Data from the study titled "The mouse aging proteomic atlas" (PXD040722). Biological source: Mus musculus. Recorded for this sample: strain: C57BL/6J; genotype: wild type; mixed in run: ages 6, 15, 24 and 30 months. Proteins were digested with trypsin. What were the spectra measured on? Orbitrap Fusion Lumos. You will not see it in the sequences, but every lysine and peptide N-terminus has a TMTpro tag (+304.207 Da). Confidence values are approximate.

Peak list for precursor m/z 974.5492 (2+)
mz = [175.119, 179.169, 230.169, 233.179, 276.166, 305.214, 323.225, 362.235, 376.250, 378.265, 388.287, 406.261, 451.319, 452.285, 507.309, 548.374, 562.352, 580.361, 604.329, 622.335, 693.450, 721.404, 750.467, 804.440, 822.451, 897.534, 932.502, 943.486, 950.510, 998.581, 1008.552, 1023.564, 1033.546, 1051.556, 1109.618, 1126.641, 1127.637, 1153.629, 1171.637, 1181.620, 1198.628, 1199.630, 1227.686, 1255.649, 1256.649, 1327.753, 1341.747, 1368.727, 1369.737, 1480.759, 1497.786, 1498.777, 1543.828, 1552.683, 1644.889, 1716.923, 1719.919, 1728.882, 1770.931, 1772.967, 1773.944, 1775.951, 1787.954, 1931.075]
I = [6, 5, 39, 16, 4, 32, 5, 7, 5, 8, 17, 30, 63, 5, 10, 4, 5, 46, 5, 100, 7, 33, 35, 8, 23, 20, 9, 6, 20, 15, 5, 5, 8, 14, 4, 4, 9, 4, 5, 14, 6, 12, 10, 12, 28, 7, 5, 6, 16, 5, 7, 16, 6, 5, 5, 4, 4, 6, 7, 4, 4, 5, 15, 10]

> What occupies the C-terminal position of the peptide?
K = lysine.

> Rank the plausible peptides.
TTDVTQTFGIEK
Probability: 0.99

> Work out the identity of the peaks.
whole tag = 305.21; a(1) = 378.27; b(1) = 406.26; y(1) = 451.32; b(2) = 507.31; y(2)-H2O = 562.35; y(2) = 580.36; b(3)-H2O = 604.33; b(3) = 622.34; y(3) = 693.45; b(4) = 721.40; y(4) = 750.47; b(5)-H2O = 804.44; b(5) = 822.45; y(5) = 897.53; b(6)-H2O = 932.50; b(6) = 950.51; y(6) = 998.58; a(7) = 1023.56; b(7)-H2O = 1033.55; b(7) = 1051.56; y(7)-NH3 = 1109.62; y(7) = 1126.64; b(8) = 1198.63; y(8) = 1227.69; b(9) = 1255.65; b(10) = 1368.73; b(11)-NH3 = 1480.76; b(11) = 1497.79

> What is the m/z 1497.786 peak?
The peak at m/z 1497.786 is assigned to b(11), which represents the first 11 residues (TTDVTQTFGIE), charge 1+.

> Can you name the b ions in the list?
b1, b2, b3, b4, b5, b6, b7, b8, b9, b10 and b11.

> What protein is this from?
Hepatocyte growth factor activator serine protease (Hgfac, Q9R098), residues 468 to 479.